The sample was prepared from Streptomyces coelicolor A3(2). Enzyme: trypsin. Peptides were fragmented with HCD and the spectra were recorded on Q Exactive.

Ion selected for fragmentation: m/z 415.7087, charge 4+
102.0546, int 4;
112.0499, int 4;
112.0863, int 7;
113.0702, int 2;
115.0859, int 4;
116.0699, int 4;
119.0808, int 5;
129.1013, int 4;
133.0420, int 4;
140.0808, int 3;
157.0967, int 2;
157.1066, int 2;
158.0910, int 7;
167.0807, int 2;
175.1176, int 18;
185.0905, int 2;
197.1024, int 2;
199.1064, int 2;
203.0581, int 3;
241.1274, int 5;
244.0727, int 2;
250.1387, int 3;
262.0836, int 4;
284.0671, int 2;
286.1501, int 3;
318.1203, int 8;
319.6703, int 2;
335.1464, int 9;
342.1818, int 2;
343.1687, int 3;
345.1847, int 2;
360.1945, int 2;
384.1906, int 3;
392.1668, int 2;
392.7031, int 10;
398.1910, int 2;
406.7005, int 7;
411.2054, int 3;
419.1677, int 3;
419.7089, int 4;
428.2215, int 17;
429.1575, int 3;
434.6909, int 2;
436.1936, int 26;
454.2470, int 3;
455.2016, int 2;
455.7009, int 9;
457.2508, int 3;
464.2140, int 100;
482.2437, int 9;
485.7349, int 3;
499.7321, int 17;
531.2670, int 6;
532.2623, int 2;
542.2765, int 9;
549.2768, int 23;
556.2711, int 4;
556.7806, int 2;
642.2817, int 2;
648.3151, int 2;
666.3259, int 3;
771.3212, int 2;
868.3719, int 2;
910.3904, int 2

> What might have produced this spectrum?
1) REGRPSEDAILTC[Carbamidomethyl]R | high, 99%

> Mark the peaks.
464.2140 → b8++
436.1936 → y3
549.2768 → y4
175.1176 → y1
499.7321 → b9++
455.7009 → b8-NH3++
335.1464 → y2
482.2437 → b4-NH3
318.1203 → y2-NH3
406.7005 → b7++
158.0910 → y1-NH3
112.0863 → imm(R-NH3)
531.2670 → y4-H2O
133.0420 → imm(C(cam))
262.0836 → internal TC[Carbamidomethyl]
102.0546 → imm(E)
556.2711 → b10++
250.1387 → b4++
429.1575 → internal PSED
419.1677 → y3-NH3
666.3259 → b6-NH3
343.1687 → b3
411.2054 → precursor-H2O++++
286.1501 → b2
157.0967 → internal PS-CO
398.1910 → b7-NH3++
157.1066 → y1-H2O
342.1818 → b6++
185.0905 → internal PS
910.3904 → b8-NH3
244.0727 → internal TC[Carbamidomethyl]-H2O
167.0807 → internal PS-H2O